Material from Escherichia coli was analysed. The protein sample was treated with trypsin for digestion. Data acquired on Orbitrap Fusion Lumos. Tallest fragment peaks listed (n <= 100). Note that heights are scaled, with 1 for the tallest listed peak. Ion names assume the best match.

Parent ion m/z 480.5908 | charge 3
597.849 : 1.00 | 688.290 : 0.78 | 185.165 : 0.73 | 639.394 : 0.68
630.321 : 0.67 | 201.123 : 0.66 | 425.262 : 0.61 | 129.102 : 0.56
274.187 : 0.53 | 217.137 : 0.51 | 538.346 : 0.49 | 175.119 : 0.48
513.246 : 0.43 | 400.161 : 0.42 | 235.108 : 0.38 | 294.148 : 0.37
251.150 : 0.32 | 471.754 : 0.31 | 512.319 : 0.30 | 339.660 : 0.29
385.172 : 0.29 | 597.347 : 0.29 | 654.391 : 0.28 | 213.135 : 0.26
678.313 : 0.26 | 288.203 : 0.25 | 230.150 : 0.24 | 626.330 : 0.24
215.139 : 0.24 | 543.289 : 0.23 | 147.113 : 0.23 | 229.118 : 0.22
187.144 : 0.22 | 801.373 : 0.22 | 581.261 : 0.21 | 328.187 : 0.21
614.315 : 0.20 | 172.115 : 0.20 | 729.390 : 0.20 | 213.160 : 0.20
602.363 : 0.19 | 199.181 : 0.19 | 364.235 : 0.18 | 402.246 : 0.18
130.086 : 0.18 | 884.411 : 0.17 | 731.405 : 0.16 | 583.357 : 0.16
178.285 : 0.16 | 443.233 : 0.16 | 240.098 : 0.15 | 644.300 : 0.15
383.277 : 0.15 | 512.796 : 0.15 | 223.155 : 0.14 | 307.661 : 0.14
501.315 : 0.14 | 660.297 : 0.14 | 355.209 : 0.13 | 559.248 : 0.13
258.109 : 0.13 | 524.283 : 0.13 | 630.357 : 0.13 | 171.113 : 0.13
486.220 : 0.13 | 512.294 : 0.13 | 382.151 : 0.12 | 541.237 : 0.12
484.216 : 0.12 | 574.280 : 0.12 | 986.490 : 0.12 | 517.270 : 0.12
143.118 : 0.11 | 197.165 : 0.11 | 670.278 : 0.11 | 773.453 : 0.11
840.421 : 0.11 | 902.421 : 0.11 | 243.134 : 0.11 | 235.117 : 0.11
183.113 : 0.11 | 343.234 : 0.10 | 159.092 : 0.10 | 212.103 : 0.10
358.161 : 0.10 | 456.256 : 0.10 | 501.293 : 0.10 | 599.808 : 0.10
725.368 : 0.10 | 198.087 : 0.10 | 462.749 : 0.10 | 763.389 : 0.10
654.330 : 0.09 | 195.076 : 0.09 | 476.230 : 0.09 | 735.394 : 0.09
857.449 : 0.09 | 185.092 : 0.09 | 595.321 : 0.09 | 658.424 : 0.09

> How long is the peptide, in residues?
It contains 12 residues.

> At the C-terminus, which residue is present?
That is arginine (R).

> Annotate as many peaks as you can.
y1 (175.119), y2 (288.203), y3 (425.262), y3++ (213.135), y4 (538.346), y5 (639.394), b5 (559.248), b6 (688.290), b7 (801.373), b8 (902.421), b5-H2O (541.237), b6-H2O (670.278), b8-H2O (884.411), a6 (660.297)

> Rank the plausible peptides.
EDRGTEITLHLR, 0.99

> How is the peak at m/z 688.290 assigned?
The identity of the m/z 688.290 peak is b6: the first 6 residues (EDRGTE), charge 1+.

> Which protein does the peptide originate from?
Chaperone protein HtpG (htpG, P0A6Z5), residues 170 to 181.

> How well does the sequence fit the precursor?
Using the theoretical m/z of 480.5916, one obtains an error of -1.6 ppm.